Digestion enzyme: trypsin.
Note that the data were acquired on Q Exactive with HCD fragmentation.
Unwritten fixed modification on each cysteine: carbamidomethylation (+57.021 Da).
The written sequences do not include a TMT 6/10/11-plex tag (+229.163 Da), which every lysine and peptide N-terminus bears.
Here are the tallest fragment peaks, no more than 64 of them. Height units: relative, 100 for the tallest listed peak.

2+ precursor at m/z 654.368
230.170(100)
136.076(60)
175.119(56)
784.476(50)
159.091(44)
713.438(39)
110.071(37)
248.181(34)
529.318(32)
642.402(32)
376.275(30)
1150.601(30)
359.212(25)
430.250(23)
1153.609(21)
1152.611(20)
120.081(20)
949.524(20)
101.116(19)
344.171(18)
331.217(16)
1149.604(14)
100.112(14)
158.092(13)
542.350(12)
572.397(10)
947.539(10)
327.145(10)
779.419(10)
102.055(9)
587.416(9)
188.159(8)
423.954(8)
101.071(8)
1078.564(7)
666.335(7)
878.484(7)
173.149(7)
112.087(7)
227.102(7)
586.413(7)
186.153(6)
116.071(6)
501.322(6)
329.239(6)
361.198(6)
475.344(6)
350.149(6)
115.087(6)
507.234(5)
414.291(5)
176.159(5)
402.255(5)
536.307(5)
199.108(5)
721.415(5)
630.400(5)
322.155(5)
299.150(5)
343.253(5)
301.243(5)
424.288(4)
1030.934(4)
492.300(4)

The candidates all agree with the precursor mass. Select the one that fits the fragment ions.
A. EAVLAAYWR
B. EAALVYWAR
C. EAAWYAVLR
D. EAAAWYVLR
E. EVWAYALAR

Answer A: EAVLAAYWR.

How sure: 99%
Peak identities: 102.055 imm. E | 112.087 imm. R-NH3 | 136.076 imm. Y | 158.092 y_1-NH3 | 159.091 imm. W | 175.119 y_1 | 230.170 tag ion | 322.155 internal YW-CO | 331.217 a_1 | 344.171 y_2-NH3 | 350.149 internal YW | 359.212 b_1 | 361.198 y_2 | 402.255 a_2 | 430.250 b_2 | 501.322 a_3 | 507.234 y_3-NH3 | 529.318 b_3 | 642.402 b_4 | 666.335 y_5 | 713.438 b_5 | 779.419 y_6 | 784.476 b_6 | 878.484 y_7 | 947.539 b_7 | 949.524 y_8